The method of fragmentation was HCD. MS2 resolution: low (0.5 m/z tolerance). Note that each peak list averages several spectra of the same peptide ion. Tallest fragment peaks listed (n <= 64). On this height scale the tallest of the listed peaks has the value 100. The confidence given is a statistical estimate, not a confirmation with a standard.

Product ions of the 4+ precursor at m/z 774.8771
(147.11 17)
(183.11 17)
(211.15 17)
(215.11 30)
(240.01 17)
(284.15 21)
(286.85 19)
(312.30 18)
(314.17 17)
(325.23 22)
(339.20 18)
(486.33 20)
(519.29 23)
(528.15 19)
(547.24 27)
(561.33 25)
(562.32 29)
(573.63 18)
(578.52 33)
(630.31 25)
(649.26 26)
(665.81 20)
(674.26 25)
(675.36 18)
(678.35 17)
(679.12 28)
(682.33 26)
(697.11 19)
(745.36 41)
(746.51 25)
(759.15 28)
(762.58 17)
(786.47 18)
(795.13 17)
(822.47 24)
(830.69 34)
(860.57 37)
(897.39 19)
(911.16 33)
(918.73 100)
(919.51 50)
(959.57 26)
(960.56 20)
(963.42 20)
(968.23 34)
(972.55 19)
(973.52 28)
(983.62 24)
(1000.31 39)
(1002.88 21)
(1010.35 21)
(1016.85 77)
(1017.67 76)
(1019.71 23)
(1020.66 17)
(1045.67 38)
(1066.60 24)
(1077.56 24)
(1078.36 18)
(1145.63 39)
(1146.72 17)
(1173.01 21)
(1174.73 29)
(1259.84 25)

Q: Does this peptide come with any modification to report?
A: No modification to report.

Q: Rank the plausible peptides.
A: ADNSMFIGNDPVTDETMITALNALTEGKK
Match probability: 99%
Other contenders: none

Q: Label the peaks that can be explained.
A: y1 at 147.11 | y5 at 562.32 | y8 at 860.57 | y9 at 973.52 | y11 at 1145.63 | y17²⁺ at 918.73 | y18²⁺ at 968.23 | y19²⁺ at 1016.85 | y19³⁺ at 678.35 | b5 at 519.29 | y3-H2O at 314.17 | b3-NH3 at 284.15 | b6-NH3 at 649.26 | b17-H2O²⁺ at 911.16 | y11 13C at 1146.72

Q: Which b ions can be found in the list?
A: b5.